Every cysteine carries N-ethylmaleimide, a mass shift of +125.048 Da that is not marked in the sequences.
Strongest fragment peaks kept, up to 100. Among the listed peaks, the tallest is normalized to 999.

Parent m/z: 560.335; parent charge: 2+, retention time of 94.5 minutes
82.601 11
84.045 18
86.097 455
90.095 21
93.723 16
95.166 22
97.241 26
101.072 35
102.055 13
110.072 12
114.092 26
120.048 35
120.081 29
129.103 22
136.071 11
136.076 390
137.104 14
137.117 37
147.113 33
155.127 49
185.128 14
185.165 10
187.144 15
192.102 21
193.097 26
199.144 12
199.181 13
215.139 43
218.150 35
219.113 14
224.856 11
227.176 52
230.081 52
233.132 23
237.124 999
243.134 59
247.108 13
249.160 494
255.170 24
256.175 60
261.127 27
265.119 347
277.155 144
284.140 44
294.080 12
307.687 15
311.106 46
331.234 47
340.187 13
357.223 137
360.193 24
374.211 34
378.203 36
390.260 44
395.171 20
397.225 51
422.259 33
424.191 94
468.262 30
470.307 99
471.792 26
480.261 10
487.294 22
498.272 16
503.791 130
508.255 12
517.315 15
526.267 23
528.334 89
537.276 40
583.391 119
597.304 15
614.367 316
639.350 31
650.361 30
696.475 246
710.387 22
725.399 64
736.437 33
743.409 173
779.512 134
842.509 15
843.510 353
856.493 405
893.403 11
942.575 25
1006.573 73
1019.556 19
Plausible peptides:
1. LYM[+15.9949]LLITTK[+8.0142] (99%)
Molecular formula: C46[13C]6H90N8[15N]2O14S
Explained intensity: 51%
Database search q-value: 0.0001
Protein match: Coatomer subunit delta (deltaCOP, Q9W555)
Residues: 64-72
Species: Drosophila melanogaster
Precursor neutral mass: 1118.655 Da
Order not fixed by the main ion series: none
Ion assignments:
86.097	imm. L/I
136.076	imm. Y
137.117	y1-H2O
155.127	y1
187.144	internal IT-CO
199.181	internal LL-CO
215.139	internal IT
227.176	internal LL
233.132	internal M[+15.9949]L-CO
249.160	a2
256.175	y2
261.127	internal M[+15.9949]L
277.155	b2
311.106	internal YM[+15.9949]
357.223	y3
360.193	b3-CH4SO
374.211	internal M[+15.9949]LL
390.260	y7-CH4SO(2+)
422.259	y7(2+)
424.191	b3
470.307	y4
471.792	y8-CH4SO(2+)
487.294	internal M[+15.9949]LLI
503.791	y8(2+)
528.334	prec-CH4SO(2+)
537.276	b4
583.391	y5
650.361	b5
696.475	y6
779.512	y7-CH4SO
843.510	y7
942.575	y8-CH4SO
1006.573	y8

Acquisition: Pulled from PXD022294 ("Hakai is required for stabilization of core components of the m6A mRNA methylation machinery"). The sample originates from Drosophila melanogaster. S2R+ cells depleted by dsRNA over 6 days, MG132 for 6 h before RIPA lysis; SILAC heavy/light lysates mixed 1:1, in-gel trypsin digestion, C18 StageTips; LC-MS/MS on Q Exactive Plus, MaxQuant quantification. Recorded for this sample: strain: S2R+; material: cells; silac mix: Hakai knockdown (heavy) vs lacZ control knockdown (light), forward. Digestion enzyme: trypsin. MS instrument: Q Exactive Plus | fragmentation: HCD.